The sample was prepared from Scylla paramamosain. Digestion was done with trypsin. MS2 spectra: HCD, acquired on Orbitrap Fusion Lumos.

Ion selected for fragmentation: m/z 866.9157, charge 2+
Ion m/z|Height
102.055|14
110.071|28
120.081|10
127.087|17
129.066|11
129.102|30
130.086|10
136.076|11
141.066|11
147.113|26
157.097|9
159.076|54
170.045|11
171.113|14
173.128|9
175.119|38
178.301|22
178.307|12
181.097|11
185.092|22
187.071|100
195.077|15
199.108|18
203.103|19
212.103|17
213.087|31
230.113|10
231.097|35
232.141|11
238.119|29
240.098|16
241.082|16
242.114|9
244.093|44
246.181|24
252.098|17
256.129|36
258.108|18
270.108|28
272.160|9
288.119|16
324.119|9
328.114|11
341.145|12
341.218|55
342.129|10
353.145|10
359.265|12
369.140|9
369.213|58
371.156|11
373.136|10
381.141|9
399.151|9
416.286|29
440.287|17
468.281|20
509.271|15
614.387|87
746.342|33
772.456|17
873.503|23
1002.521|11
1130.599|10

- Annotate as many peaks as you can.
  b2 187.07; y6 614.39; internal PTGL 369.21; a2 159.08; b3 244.09; internal GTP 256.13; y1-H2O 129.10; y4 416.29; internal GTP-H2O 238.12; internal GET-H2O 270.11; y1 147.11; y2 246.18; y9 873.50; internal PTGLV 468.28; internal AGE 258.11; y8 772.46; internal GET 288.12; internal AGE-H2O 240.10; immonium E 102.06; y3 359.27; y1-NH3 130.09; b4 373.14; y11 1130.60; internal TGL 272.16

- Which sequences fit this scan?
  DAGETEEQTGTPTGLVK (very strong, 99%)

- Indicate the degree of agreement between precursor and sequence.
  The theoretical value, m/z 866.9154, yields a relative error of +0.3 ppm.